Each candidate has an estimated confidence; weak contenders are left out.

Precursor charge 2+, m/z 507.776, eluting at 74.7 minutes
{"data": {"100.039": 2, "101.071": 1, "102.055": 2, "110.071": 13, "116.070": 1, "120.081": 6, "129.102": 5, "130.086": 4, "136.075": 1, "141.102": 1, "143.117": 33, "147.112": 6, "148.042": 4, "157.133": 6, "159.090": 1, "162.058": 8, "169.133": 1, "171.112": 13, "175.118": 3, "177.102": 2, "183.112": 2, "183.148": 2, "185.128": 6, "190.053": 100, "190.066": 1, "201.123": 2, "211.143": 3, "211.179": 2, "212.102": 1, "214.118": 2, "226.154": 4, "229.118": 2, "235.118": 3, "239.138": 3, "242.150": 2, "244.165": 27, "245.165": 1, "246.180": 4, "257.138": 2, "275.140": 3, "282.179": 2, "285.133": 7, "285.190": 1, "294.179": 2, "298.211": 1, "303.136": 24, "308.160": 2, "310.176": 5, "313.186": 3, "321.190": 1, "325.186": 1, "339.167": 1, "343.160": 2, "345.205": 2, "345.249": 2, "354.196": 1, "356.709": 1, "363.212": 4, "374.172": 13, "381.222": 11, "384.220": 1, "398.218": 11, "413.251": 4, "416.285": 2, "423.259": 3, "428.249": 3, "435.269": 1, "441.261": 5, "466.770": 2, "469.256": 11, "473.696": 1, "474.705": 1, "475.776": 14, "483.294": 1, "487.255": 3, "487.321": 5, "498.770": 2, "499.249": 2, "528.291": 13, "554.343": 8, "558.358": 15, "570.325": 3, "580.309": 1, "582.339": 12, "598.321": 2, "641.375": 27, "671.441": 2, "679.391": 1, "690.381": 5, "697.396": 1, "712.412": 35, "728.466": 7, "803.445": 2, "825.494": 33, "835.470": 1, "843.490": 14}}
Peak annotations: {"b1": 190.053, "y6": 712.412, "y7": 825.494, "y2": 244.165, "y5": 641.375, "b2": 303.136, "precursor-CH4SO²⁺": 475.776, "imm. H": 110.071, "b3": 374.172, "y4": 528.291, "int(ALFH)": 469.256, "y3": 381.222, "int(LFH)": 398.218, "a1": 162.058, "int(FH)": 285.133, "y1": 147.112, "imm. F": 120.081, "int(LA-CO)": 157.133, "int(LA)": 185.128, "y1-H2O": 129.102, "b3-CH4SO": 310.176, "y2-H2O": 226.154, "y7²⁺": 413.251, "y1-NH3": 130.086, "y3-H2O": 363.212, "a2": 275.140, "b5-CH4SO": 570.325, "int(HP)": 235.118, "b4-CH4SO": 423.259, "b2-CH4SO": 239.138, "b4": 487.255, "int(FH-CO)": 257.138, "precursor-H2O²⁺": 498.770, "int(LAL)": 298.211, "y6²⁺": 356.709, "y5²⁺": 321.190, "y2 isotope": 245.165}
Candidates:
1. [Acetyl]-M[Oxidation]LALFHPK (prob. 0.99)
Elemental formula: C48H75N11O11S; Protein: DUF3700 domain-containing protein (AXG93_1593s1030, A0A176WNU6); Protein's organism: Marchantia polymorpha

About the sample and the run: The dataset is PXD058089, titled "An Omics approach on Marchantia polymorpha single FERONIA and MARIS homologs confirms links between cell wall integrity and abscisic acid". The sample was sourced from Marchantia polymorpha. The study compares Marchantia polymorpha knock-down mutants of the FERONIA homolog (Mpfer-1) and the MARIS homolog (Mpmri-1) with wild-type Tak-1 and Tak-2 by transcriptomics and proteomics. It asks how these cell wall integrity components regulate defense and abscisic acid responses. Experimental condition: run type: fraction series; material: thallus with rhizoids; pooled conditions: Tak-1, Tak-2, Mpfer-1, Mpmri-1; extract: strong cation exchange fractionation; fraction: SCX fraction 7. Proteolytic enzyme: trypsin. Run on Q Exactive Plus, fragmented with HCD.